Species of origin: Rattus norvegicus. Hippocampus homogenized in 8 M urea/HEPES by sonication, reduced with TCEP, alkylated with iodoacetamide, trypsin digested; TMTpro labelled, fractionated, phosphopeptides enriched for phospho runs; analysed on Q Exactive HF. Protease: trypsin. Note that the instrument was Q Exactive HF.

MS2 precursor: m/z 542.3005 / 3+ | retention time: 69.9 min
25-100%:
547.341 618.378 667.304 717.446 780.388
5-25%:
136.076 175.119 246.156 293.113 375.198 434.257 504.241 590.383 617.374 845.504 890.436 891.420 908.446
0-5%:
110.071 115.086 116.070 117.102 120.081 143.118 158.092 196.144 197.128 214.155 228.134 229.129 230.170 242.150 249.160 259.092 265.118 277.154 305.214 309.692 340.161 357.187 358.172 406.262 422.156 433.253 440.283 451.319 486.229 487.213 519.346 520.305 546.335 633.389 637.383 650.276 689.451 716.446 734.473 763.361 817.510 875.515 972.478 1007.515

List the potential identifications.
[TMTpro]-ELAVQIYEEAR - high, 99%

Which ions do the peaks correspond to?
* 175.12 = y1
* 246.16 = y2
* 375.20 = y3
* 504.24 = y4
* 667.30 = y5
* 780.39 = y6
* 908.45 = y7
* 1007.52 = y8
* 434.26 = b1
* 547.34 = b2
* 618.38 = b3
* 717.45 = b4
* 845.50 = b5
* 158.09 = y1-NH3
* 229.13 = y2-NH3
* 357.19 = y3-H2O
* 358.17 = y3-NH3
* 486.23 = y4-H2O
* 487.21 = y4-NH3
* 650.28 = y5-NH3
* 763.36 = y6-NH3
* 890.44 = y7-H2O
* 891.42 = y7-NH3
* 406.26 = a1
* 519.35 = a2
* 590.38 = a3
* 689.45 = a4
* 817.51 = a5
* 214.16 = QI-CO internal
* 228.13 = VQ internal
* 242.15 = QI internal
* 249.16 = IY-CO internal
* 259.09 = EE internal
* 265.12 = YE-CO internal
* 277.15 = IY internal
* 293.11 = YE internal
* 422.16 = YEE internal
* 136.08 = Imm-Y
* 305.21 = tag ion

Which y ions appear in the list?
y1, y2, y3, y4, y5, y6, y7 and y8.

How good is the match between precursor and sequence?
From the calculated m/z, 542.3004, an error of +0.2 ppm follows.

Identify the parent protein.
RNA helicase (Ddx3y, A0A8I6A7A4), residues 270 to 280 (shared; other genes: 2).